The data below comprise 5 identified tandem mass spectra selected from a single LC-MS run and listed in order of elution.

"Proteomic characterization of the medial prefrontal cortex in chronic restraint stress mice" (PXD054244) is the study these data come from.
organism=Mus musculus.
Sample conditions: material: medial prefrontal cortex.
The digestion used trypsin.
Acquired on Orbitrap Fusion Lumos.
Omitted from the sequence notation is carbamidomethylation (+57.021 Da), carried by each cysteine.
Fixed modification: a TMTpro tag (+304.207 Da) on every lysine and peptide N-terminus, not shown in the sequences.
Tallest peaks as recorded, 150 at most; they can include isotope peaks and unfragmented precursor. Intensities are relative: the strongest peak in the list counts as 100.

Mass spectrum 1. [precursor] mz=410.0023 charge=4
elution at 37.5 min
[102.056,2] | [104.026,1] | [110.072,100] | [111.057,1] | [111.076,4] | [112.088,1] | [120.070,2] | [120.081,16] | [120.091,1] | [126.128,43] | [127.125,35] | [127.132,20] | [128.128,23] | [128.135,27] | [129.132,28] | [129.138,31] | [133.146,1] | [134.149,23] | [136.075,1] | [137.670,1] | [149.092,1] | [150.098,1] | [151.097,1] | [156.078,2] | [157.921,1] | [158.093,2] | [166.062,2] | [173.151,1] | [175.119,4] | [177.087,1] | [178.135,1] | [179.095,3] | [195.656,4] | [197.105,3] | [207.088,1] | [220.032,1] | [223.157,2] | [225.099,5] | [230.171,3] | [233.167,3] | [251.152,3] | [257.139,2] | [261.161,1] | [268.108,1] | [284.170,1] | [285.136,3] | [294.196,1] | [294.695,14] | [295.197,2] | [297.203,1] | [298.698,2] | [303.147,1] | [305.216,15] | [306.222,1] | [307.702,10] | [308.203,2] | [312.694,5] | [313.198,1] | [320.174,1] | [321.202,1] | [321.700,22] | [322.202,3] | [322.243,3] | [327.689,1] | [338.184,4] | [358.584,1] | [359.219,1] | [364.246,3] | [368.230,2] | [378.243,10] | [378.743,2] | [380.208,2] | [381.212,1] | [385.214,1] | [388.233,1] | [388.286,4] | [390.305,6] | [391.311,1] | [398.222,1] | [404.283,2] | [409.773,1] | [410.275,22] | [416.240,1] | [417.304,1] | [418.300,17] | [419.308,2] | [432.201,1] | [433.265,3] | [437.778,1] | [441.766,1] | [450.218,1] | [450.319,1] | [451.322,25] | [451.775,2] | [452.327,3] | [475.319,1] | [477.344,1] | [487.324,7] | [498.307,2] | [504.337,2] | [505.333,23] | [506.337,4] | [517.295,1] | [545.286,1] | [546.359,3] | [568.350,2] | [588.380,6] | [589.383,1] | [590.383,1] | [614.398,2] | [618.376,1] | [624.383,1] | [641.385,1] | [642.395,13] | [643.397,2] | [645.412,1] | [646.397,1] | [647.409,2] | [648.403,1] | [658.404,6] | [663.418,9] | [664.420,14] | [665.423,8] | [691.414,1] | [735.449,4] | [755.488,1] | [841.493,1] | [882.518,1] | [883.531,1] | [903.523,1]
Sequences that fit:
1. ISHLFFHK 99%
Modified residues: only the fixed ones
Calculated mass: 1635.9746 Da
Precursor mass error: +3.3 ppm
Species: Mus musculus
Residues whose order the peaks leave open: none
Marked peaks: 110.07 -> imm H; 111.08 -> imm H iso1; 120.08 -> imm F; 126.13 -> reporter; 127.13 -> reporter; 127.13 -> reporter; 128.13 -> reporter; 128.14 -> reporter; 129.13 -> reporter; 129.14 -> reporter; 133.15 -> reporter; 134.15 -> reporter; 197.11 -> internal SH-CO; 207.09 -> internal SH-H2O; 223.16 -> internal HL-CO; 225.10 -> internal SH; 233.17 -> internal LF-CO; 251.15 -> internal HL; 257.14 -> internal FH-CO; 261.16 -> internal LF; 285.14 -> internal FH; 294.70 -> y2 2+; 295.20 -> y2 2+ iso1; 305.22 -> intact tag; 306.22 -> intact tag iso1; 312.69 -> b3-H2O 2+; 313.20 -> b3-H2O 2+ iso1; 320.17 -> internal SHL-H2O; 321.70 -> b3 2+; 322.20 -> b3 2+ iso1; 338.18 -> internal SHL; 368.23 -> y3 2+; 378.24 -> b4 2+; 378.74 -> b4 2+ iso1; 390.31 -> a1; 391.31 -> a1 iso1; 398.22 -> internal HLF; 418.30 -> b1; 419.31 -> b1 iso1; 441.77 -> y4 2+; 451.32 -> y1; 451.78 -> b5 2+; 452.33 -> y1 iso1; 477.34 -> a2; 487.32 -> b2-H2O; 498.31 -> y5 2+; 505.33 -> b2; 506.34 -> b2 iso1; 545.29 -> internal HLFF; 588.38 -> y2; 589.38 -> y2 iso1; 614.40 -> a3; 624.38 -> b3-H2O; 642.40 -> b3; 643.40 -> b3 iso1; 735.45 -> y3; 882.52 -> y4

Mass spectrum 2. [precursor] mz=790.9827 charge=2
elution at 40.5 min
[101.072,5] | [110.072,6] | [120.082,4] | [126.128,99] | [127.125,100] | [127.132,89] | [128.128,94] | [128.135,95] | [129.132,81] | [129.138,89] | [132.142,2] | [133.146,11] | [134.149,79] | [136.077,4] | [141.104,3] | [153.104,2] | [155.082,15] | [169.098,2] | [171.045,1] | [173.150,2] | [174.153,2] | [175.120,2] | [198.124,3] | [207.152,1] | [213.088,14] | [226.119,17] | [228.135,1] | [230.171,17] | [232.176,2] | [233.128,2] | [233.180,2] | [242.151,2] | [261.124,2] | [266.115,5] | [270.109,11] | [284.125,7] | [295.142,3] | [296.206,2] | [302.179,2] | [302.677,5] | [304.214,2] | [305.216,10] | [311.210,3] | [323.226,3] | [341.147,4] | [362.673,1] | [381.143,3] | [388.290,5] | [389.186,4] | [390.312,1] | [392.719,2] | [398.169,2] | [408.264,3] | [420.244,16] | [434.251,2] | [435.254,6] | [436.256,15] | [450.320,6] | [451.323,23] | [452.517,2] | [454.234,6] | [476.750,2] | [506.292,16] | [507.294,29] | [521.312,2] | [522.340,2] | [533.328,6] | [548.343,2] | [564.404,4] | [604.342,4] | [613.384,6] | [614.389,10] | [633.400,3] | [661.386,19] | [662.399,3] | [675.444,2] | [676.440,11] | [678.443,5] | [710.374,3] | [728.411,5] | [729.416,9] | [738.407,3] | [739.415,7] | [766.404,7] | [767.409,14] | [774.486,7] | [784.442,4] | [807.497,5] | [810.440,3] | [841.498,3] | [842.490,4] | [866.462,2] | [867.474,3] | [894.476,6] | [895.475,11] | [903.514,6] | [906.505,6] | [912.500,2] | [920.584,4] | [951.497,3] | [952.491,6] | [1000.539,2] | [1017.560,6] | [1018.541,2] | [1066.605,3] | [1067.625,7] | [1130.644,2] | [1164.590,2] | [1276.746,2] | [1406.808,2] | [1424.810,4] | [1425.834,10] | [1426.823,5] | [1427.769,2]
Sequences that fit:
1. DLQIENLK 99%
Modified residues: only the fixed ones
Calculated mass: 1579.9431 Da
Precursor mass error: +4.9 ppm
Species: Mus musculus
Residues whose order the peaks leave open: none
Marked peaks: 101.07 -> imm Q; 126.13 -> reporter; 127.13 -> reporter; 127.13 -> reporter; 128.13 -> reporter; 128.14 -> reporter; 129.13 -> reporter; 129.14 -> reporter; 132.14 -> reporter; 133.15 -> reporter; 134.15 -> reporter; 305.22 -> intact tag; 420.24 -> b1; 451.32 -> y1; 533.33 -> b2; 564.40 -> y2; 633.40 -> a3; 661.39 -> b3; 678.44 -> y3; 807.50 -> y4; 903.51 -> b5; 920.58 -> y5; 1000.54 -> b6-NH3; 1017.56 -> b6; 1130.64 -> b7
Another precursor seems to contribute: MAPYQGPDAAPGALDYK (3+), giving 507.29 -> b2; 614.39 -> y2; 729.42 -> y3; 767.41 -> b4; 895.48 -> b5; 952.49 -> b6

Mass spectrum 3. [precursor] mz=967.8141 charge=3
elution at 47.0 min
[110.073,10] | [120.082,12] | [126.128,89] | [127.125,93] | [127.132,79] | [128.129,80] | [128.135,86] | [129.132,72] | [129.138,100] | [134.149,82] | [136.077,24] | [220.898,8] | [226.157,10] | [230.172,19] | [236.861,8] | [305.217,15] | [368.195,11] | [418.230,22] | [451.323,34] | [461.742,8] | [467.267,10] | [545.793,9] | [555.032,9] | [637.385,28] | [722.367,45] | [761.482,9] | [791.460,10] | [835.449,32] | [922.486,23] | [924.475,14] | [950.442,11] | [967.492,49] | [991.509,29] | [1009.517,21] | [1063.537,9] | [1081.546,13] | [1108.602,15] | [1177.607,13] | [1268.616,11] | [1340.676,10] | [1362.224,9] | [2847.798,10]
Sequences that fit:
1. SESNLSSVCYIFESNNEGEK 90%
Modified residues: only the fixed ones
Calculated mass: 2900.3995 Da
Precursor mass error: +7.2 ppm
Species: Mus musculus
Residues whose order the peaks leave open: S1-N4, V8-C9, Y10-E13, S14-E17, G18-E19
Marked peaks: 120.08 -> imm F; 126.13 -> reporter; 127.13 -> reporter; 127.13 -> reporter; 128.13 -> reporter; 128.14 -> reporter; 129.13 -> reporter; 129.14 -> reporter; 134.15 -> reporter; 136.08 -> imm Y; 305.22 -> intact tag; 451.32 -> y1; 637.39 -> y3; 722.37 -> b4; 835.45 -> b5; 922.49 -> b6; 991.51 -> b7-H2O; 1009.52 -> b7; 1063.54 -> y7-H2O; 1081.55 -> y7; 1268.62 -> b9

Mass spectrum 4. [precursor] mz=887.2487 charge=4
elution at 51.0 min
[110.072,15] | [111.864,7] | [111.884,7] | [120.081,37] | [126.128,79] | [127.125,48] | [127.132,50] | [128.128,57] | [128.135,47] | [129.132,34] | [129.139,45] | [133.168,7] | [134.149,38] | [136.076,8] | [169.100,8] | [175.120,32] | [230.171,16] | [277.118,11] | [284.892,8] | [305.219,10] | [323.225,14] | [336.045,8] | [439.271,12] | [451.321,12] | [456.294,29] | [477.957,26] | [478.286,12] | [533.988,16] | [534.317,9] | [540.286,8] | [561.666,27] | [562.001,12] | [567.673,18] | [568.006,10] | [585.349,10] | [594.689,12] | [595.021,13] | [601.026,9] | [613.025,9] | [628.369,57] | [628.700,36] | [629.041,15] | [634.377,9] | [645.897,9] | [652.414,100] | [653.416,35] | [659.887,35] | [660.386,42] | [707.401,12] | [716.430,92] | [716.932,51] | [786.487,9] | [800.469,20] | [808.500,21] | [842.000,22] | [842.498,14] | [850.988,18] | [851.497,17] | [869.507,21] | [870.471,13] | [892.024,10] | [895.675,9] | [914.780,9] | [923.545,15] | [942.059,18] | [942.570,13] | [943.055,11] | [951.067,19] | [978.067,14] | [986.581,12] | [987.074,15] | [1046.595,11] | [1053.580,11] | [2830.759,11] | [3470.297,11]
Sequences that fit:
1. HKSEVEIPATVTAFVFEEDGVPVPALR 90%
Modified residues: only the fixed ones
Calculated mass: 3544.9427 Da
Precursor mass error: +6.5 ppm
Species: Mus musculus
Residues whose order the peaks leave open: H1-E6, P8-A9, V11-T12, F14-E18, G20-V21, P22-V23, P24-L26
Marked peaks: 110.07 -> imm H; 120.08 -> imm F; 126.13 -> reporter; 127.13 -> reporter; 127.13 -> reporter; 128.13 -> reporter; 128.14 -> reporter; 129.13 -> reporter; 129.14 -> reporter; 134.15 -> reporter; 169.10 -> internal PA; 175.12 -> y1; 277.12 -> internal FE; 305.22 -> intact tag; 439.27 -> y4-NH3; 456.29 -> y4; 477.96 -> b7 3+; 533.99 -> b9 3+; 567.67 -> b10 3+; 568.01 -> b10 3+ iso1; 634.38 -> b12 3+; 652.41 -> y6; 653.42 -> y6 iso1; 659.89 -> b6 2+; 660.39 -> b6 2+ iso1; 716.43 -> b7 2+; 716.93 -> b7 2+ iso1; 800.47 -> b9 2+; 808.50 -> y8; 842.00 -> b10-H2O 2+; 842.50 -> b10-H2O 2+ iso1; 850.99 -> b10 2+; 851.50 -> b10 2+ iso1; 892.02 -> b11-NH3 2+; 923.55 -> y9; 942.06 -> b12-H2O 2+; 951.07 -> b12 2+; 978.07 -> b13-NH3 2+; 986.58 -> b13 2+; 987.07 -> b13 2+ iso1

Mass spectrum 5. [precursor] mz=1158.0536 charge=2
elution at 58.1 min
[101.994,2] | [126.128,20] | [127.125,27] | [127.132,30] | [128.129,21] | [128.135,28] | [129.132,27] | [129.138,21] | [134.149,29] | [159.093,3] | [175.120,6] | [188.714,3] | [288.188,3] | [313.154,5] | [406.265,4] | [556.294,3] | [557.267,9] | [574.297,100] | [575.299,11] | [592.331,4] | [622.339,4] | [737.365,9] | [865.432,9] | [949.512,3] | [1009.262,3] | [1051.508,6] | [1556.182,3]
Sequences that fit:
1. TSEDQWWELFDPNTSR 90%
Modified residues: only the fixed ones
Calculated mass: 2314.0827 Da
Precursor mass error: +4.3 ppm
Species: Mus musculus
Residues whose order the peaks leave open: S2-E3, W7-D11, P12-S15
Marked peaks: 126.13 -> reporter; 127.13 -> reporter; 127.13 -> reporter; 128.13 -> reporter; 128.14 -> reporter; 129.13 -> reporter; 129.14 -> reporter; 134.15 -> reporter; 159.09 -> imm W; 175.12 -> y1; 313.15 -> internal PNT; 406.27 -> b1; 556.29 -> y5-H2O; 557.27 -> y5-NH3; 574.30 -> y5; 575.30 -> y5 iso1; 622.34 -> b3; 737.37 -> b4; 865.43 -> b5; 1051.51 -> b6